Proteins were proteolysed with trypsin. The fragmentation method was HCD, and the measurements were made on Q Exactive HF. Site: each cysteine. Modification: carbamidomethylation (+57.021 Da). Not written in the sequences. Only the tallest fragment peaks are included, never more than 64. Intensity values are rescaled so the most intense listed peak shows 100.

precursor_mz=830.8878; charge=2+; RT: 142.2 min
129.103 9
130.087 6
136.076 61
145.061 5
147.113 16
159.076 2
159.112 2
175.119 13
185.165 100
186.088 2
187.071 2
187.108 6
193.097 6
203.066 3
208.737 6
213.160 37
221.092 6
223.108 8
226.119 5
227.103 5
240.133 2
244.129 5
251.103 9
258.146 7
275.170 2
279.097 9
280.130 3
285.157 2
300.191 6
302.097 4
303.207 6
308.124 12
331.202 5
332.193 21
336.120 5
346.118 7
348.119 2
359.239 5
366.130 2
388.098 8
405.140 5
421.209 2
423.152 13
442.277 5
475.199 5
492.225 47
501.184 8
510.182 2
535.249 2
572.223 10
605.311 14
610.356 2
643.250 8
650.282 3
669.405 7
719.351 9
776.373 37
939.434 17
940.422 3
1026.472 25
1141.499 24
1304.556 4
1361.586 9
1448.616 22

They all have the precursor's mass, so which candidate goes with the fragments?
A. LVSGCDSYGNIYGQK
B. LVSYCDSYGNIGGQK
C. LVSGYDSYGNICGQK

C, which is LVSGYDSYGNICGQK. The matched b and y ions number 8 for A, 7 for B and 15 for C.

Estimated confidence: almost certain, 99%
Interpreted peaks: {"129.103": "y1-H2O", "130.087": "y1-NH3", "136.076": "imm. Y", "145.061": "int(SG)", "147.113": "y1", "159.112": "int(VS-CO)", "185.165": "a2", "186.088": "int(GQ)", "187.108": "int(VS)", "193.097": "int(GY-CO)", "203.066": "int(DS)", "213.160": "b2", "221.092": "int(GY)", "223.108": "int(SY-CO)", "226.119": "int(VSG-H2O)", "244.129": "int(VSG)", "251.103": "int(SY)", "258.146": "y2-NH3", "275.170": "y2", "279.097": "int(YD)", "285.157": "int(GNI)", "300.191": "b3", "308.124": "int(SGY)", "332.193": "y3", "336.120": "int(GYD)", "346.118": "int(CGQ)", "348.119": "int(YDS-H2O)", "366.130": "int(YDS)", "423.152": "int(SGYD)", "475.199": "y4-NH3", "492.225": "y4", "605.311": "y5", "719.351": "y6", "776.373": "y7", "939.434": "y8", "1026.472": "y9", "1141.499": "y10", "1304.556": "y11", "1361.586": "y12", "1448.616": "y13"}